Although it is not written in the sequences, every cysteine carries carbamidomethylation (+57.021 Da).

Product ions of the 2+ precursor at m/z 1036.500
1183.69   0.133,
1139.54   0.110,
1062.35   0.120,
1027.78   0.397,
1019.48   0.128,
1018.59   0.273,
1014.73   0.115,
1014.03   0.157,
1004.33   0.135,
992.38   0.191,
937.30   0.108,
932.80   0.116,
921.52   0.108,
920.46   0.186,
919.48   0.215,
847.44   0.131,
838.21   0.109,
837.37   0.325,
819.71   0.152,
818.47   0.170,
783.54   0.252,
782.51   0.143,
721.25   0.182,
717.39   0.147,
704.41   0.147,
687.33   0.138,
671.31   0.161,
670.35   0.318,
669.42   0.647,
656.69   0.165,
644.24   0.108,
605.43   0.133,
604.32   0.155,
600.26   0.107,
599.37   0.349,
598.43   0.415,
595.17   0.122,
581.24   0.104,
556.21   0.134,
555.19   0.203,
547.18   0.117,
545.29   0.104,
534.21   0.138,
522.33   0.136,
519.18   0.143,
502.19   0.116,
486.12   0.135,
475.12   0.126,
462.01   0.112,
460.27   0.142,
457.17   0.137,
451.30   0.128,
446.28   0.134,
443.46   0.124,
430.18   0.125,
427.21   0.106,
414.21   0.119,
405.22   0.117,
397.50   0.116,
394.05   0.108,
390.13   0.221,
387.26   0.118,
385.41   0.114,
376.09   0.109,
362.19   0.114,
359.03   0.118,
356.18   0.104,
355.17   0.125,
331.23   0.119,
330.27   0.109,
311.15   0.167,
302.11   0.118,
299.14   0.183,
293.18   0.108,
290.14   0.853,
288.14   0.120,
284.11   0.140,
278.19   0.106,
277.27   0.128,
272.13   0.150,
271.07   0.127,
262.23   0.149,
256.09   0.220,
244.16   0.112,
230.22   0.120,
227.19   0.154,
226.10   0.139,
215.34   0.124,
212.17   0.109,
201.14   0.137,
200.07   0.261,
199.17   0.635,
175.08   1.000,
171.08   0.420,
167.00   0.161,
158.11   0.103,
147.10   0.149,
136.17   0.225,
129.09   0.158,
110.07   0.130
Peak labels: Y immonium at 136.17, y1 at 175.08, a2 at 199.17, b2 at 227.19, a3 at 256.09, y2-H2O at 272.13, b3 at 284.11, y2 at 290.14, y3 at 405.22, y4-NH3 at 502.19, y4 at 519.18, b5 at 555.19, y6 at 721.25, y13++ at 837.37, b7 at 847.44, b8-H2O at 992.38, prec-H2O++ at 1027.78, y9 at 1062.35, b9 at 1139.54
Likeliest peptide: LLGDRYEYEVITTNDDR, probability 99%
Chemical formula: C89H138N24O33
Calculated mass: 2070.9858 Da
Explained intensity: 30%
Bond coverage: 12 of 16
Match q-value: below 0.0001
Precursor neutral mass: 2070.985 Da
Residues the ladder does not order: Y6-E7, V10-I11

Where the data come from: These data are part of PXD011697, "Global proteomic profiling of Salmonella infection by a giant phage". Sampled organism(s): Salmonella phage SPN3US. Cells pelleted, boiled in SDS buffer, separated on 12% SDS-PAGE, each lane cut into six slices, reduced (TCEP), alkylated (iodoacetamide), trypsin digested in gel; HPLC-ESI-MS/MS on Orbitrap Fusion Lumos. The sample: material: cells; medium: M9CA medium with glucose. enzyme=trypsin. Instrument of acquisition: Orbitrap Fusion Lumos. Expect fragment mass errors of up to 0.5 m/z.